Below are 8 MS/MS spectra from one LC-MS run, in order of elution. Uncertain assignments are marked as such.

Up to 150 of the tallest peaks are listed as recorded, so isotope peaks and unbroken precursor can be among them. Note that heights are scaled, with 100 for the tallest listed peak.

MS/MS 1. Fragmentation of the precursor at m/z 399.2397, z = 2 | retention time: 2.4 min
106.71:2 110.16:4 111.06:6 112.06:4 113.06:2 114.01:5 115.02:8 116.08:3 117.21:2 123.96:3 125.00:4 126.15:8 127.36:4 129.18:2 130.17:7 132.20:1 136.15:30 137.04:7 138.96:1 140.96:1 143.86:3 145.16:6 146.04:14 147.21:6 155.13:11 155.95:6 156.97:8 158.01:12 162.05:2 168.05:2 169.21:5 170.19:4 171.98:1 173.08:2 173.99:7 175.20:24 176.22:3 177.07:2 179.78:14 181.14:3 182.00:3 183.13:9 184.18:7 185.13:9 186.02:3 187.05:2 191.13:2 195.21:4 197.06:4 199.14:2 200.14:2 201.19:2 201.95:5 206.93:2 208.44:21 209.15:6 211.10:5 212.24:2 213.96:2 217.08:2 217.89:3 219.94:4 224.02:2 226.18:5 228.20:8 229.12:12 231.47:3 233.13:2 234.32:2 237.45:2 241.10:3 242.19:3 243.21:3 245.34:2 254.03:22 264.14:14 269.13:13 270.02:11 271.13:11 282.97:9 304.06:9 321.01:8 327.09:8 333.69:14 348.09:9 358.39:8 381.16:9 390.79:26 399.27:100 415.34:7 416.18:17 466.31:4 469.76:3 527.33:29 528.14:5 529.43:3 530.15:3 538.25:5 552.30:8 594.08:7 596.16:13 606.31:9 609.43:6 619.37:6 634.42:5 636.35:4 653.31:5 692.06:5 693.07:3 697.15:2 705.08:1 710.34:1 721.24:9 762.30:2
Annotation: no assignments
Best hit: no peptide assigned

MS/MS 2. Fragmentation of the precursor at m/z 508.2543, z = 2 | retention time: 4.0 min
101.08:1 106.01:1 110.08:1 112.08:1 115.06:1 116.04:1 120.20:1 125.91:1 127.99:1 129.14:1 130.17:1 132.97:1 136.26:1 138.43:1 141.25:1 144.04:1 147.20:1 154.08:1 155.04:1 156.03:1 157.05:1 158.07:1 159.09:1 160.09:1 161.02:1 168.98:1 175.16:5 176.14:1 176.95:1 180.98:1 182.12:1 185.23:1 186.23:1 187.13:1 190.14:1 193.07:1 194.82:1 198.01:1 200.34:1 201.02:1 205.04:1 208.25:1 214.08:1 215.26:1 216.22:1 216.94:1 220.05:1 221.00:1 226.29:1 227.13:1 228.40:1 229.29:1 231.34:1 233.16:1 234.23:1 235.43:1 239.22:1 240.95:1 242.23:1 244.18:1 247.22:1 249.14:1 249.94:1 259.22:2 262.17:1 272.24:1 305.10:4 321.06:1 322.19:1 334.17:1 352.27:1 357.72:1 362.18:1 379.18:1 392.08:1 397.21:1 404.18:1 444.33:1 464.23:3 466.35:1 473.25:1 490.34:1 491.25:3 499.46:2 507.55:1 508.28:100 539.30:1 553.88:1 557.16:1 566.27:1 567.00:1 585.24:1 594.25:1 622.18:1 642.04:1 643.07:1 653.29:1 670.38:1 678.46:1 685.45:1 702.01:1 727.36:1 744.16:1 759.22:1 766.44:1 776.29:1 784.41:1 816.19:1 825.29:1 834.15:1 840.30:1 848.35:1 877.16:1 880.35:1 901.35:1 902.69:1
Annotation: no assignments
Best hit: no reliable match

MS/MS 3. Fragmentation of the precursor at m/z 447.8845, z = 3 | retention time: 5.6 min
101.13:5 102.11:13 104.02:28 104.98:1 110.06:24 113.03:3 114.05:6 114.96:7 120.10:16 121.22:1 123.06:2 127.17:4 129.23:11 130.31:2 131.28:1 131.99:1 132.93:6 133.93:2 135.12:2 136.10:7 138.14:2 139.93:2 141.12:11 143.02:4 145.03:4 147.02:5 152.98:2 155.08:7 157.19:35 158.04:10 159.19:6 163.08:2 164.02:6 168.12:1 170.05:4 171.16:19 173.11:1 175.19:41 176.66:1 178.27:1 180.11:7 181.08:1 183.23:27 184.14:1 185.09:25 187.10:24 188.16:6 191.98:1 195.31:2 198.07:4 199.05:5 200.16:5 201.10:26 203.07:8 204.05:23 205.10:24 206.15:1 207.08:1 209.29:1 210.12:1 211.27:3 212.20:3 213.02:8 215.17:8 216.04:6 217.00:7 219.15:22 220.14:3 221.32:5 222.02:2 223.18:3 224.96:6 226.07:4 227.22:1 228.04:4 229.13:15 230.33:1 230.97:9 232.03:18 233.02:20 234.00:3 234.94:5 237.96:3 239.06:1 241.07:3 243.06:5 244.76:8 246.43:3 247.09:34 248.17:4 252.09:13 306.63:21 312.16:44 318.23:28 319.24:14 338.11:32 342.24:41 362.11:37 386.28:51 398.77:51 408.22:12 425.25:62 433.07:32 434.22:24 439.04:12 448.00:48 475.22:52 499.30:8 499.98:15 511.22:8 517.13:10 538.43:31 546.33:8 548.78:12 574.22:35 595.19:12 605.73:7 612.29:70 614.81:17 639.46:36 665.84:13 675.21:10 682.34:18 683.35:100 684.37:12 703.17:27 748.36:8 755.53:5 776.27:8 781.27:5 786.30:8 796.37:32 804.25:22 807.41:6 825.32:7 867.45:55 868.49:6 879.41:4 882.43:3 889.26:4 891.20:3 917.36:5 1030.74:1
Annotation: y1 +R = 175.19 | y2 +Y = 338.11 | y4 +HH = 612.29 | y4++ = 306.63 | y5 +A = 683.35 | y5++ = 342.24 | y6 +I = 796.37 | y6++ = 398.77 | y7 +A = 867.45 | y8++ +M = 499.98 | y10++ +DD = 614.81 | b2 +LD = 229.13 | b5 +DMA = 546.33 | y1-H2O = 157.19 | a2 = 201.10 | y3 or b4 = 475.22 | Imm-M = 104.02 | Imm-H = 110.06 | Imm-Y = 136.10 | y5 13C = 684.37 | y7 13C = 868.49
Best hit: LDDMAIAHHYR
Confidence: 99%
Mods: none
Chemical formula: C58H88N18O17S
Bonds covered: 9 of 10
Order not fixed by the main ion series: none

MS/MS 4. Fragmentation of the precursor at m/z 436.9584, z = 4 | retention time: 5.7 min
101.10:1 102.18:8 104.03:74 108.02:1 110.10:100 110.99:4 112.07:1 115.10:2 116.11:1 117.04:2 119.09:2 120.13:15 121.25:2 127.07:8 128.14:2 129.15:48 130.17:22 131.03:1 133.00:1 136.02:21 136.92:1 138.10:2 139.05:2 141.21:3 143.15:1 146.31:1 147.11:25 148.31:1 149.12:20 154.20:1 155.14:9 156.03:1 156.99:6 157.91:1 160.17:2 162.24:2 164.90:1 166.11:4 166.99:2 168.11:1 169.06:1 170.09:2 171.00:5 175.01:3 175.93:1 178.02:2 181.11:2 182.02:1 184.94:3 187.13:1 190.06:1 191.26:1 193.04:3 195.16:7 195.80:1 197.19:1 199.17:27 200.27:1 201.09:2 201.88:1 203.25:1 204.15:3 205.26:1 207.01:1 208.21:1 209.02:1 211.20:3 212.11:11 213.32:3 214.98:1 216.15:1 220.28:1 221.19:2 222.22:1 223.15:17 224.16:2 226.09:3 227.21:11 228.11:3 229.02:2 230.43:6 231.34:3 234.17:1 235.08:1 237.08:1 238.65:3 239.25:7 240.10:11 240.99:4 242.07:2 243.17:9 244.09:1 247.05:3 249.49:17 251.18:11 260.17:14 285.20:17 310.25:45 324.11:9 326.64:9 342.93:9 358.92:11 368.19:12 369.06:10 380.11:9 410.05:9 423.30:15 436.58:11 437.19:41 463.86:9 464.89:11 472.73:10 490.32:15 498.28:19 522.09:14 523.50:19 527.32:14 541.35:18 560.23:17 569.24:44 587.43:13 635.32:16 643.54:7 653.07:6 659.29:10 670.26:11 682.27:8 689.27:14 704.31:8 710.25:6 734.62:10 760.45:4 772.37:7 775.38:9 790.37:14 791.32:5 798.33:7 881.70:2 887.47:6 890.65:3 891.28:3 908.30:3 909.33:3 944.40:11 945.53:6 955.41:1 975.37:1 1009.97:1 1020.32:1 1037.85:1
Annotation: y1 +K = 147.11 | y2 +Y = 310.25 | y3 +I = 423.30 | y3++ = 212.11 | y4 +H = 560.23 | y5 +E = 689.27 | y6 +T = 790.37 | y7 +P = 887.47 | y8 +G = 944.40 | y8++ = 472.73 | y9++ +H = 541.35 | b2 +MQ = 260.17 | y1-H2O = 129.15 | y6-H2O = 772.37 | Imm-M = 104.03 | Imm-H = 110.10 | Imm-F = 120.13 | Imm-Y = 136.02 | y6 13C = 791.32 | y8 13C = 945.53
Best hit: MQQEFHGPTEHIYK
Confidence: 99%
Mods: none
Chemical formula: C78H113N21O23S
Bonds covered: 10 of 13
Order not fixed by the main ion series: M1-Q2, Q3-F5

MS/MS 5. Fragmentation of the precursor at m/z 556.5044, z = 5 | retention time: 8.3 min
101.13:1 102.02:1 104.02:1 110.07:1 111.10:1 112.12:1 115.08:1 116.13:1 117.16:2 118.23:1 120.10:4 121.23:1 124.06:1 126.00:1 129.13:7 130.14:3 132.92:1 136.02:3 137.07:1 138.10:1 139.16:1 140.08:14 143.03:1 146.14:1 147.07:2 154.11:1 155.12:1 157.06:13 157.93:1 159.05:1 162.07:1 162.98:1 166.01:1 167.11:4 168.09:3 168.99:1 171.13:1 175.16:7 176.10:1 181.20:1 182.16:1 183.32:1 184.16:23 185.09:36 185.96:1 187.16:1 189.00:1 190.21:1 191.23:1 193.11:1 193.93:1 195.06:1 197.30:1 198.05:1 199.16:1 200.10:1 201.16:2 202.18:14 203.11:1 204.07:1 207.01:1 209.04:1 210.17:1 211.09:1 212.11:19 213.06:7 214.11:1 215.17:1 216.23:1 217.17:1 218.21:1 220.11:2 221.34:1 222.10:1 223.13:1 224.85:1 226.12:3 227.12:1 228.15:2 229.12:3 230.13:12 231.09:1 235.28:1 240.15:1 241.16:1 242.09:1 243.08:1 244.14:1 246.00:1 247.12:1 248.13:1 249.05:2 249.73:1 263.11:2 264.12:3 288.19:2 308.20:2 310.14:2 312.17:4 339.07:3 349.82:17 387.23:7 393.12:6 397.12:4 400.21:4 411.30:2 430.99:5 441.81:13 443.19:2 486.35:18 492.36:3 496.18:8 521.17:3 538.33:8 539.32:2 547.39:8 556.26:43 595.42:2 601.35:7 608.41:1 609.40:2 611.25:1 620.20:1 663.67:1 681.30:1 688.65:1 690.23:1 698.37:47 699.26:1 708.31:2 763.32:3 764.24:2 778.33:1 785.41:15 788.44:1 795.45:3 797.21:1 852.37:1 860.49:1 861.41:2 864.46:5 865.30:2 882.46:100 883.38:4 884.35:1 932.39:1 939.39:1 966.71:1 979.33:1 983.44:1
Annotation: no assignments
Best hit: unidentified

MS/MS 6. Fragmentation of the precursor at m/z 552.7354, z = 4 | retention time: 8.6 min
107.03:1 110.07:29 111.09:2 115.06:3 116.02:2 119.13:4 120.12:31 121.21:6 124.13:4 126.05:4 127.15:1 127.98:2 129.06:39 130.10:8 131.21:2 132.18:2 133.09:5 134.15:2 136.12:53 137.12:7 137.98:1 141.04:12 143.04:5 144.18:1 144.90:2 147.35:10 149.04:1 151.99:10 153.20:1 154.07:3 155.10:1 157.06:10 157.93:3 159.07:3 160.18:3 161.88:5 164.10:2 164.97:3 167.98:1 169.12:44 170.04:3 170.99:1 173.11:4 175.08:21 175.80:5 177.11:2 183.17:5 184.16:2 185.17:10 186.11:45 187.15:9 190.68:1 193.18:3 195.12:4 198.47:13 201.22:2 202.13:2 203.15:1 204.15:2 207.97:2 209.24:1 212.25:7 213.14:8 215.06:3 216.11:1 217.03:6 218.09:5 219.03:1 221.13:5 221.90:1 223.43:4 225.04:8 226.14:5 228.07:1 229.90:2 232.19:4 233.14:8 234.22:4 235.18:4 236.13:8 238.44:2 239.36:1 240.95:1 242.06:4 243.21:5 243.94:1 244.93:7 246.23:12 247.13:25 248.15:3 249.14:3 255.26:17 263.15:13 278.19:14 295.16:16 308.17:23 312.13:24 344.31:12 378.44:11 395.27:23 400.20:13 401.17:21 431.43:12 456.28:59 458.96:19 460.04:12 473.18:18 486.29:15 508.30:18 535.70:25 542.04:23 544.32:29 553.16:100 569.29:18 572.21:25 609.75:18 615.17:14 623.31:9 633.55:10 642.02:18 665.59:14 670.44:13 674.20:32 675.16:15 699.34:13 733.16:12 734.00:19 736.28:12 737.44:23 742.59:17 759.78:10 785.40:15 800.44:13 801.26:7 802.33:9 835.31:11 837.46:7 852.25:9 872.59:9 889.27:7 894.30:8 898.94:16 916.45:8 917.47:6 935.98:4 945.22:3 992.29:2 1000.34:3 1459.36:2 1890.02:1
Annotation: y1 +R = 175.08 | y2 +H = 312.13 | y4 +LM[+15.9949] = 572.21 | y5++ +D = 344.31 | y6++ +N = 401.17 | y7 +D = 916.45 | y11++ = 674.20 | y12++ +H = 742.59 | b2 +GQ = 186.11 | y2-NH3 = 295.16 | y1-H2O or y2++ = 157.06 | Imm-H = 110.07 | Imm-F = 120.12 | Imm-Y = 136.12
Best hit: GQYNFDHPDAFDNDLM[+15.9949]HR
Confidence: 99%
Mods: oxidation on M16
Chemical formula: C95H130N28O32S
Bonds covered: 9 of 17
Order not fixed by the main ion series: G1-Q2, Y3-D6, P8-F11, L15-M16

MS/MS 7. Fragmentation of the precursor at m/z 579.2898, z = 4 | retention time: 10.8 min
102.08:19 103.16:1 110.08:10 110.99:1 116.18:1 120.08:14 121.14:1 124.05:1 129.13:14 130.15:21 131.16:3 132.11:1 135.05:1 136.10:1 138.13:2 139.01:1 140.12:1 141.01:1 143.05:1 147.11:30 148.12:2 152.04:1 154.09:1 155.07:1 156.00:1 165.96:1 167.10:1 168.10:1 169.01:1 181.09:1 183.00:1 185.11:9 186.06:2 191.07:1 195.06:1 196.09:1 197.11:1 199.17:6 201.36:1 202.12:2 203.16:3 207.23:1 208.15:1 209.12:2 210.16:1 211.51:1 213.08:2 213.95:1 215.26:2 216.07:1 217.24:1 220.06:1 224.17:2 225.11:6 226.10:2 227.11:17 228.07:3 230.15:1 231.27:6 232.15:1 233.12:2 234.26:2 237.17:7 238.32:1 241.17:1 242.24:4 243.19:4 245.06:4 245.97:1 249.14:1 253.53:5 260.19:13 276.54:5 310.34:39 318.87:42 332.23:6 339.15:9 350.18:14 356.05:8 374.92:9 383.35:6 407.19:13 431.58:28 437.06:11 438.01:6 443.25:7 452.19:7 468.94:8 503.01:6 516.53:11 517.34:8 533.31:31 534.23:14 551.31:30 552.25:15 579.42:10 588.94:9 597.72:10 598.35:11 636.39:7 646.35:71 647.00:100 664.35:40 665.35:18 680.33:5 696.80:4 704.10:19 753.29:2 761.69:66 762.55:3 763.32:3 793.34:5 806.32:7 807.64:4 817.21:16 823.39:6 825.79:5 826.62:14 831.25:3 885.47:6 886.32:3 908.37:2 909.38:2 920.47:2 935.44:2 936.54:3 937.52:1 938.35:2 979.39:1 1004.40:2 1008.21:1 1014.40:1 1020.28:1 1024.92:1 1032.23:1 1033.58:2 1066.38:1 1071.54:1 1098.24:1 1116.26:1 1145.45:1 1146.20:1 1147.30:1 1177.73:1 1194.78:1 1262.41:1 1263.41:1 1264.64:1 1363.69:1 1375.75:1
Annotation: y1 +K = 147.11 | y2 +I = 260.19 | y3 +F = 407.19 | y6 +RME = 823.39 | y7 +I = 936.54 | y7++ = 468.94 | y9++ +EE = 597.72 | y10++ +P = 646.35 | y10+++ = 431.58 | y11++ +D = 704.10 | y12++ +D = 761.69 | y13++ +E = 825.79 | b2 +LV = 213.08 | b3 +H = 350.18 | b5 +SN = 551.31 | b6 +L = 664.35 | b7 +E = 793.34 | y1-H2O = 129.13 | y1-NH3 = 130.15 | y2-H2O = 242.24 | y2-NH3 = 243.19 | y6-NH3 = 806.32 | b3-H2O = 332.23 | a2 = 185.11 | a6 = 636.39 | b5-H2O or y8++ = 533.31 | y14+++ or y9-H2O++ = 588.94 | Imm-H = 110.08 | Imm-F = 120.08 | b6 13C = 665.35 | y7 13C = 937.52
Best hit: LVHSNLEDDPEEIRMEFIK
Confidence: 99%
Mods: none
Chemical formula: C101H160N26O34S
Bonds covered: 13 of 18
Order not fixed by the main ion series: L1-V2, S4-N5, R14-E16

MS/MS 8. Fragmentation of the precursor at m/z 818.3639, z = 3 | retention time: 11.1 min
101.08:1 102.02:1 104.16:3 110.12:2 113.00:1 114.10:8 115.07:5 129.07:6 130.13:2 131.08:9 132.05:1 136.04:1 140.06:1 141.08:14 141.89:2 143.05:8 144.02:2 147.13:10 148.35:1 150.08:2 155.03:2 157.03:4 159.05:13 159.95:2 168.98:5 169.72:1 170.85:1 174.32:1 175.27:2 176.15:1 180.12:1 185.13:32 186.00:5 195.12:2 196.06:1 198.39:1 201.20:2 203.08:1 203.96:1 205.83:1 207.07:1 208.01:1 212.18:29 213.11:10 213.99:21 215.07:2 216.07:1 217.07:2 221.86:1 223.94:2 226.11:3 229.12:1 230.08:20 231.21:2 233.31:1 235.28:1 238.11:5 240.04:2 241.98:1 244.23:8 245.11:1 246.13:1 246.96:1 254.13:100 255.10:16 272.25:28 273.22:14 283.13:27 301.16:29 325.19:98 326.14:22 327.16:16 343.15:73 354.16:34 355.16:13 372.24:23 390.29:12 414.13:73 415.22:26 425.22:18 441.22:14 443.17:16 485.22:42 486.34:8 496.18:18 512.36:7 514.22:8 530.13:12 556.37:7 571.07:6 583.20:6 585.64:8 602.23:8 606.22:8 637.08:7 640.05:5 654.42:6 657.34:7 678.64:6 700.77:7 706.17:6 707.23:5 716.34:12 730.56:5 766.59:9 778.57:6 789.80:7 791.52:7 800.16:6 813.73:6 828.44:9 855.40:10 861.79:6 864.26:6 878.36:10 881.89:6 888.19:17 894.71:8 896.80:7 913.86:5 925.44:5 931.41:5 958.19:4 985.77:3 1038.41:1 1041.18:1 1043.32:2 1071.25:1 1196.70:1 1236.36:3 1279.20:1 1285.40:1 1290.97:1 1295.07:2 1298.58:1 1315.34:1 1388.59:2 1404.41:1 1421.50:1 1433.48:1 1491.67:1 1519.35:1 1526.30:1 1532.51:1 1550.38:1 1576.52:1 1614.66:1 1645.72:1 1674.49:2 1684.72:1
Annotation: no assignments
Best hit: unassigned

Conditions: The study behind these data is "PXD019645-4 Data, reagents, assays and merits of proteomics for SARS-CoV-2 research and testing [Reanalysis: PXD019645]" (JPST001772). The protease here was trypsin. MS/MS acquired on Orbitrap Fusion Lumos. Fragment m/z values are accurate only to about 0.5.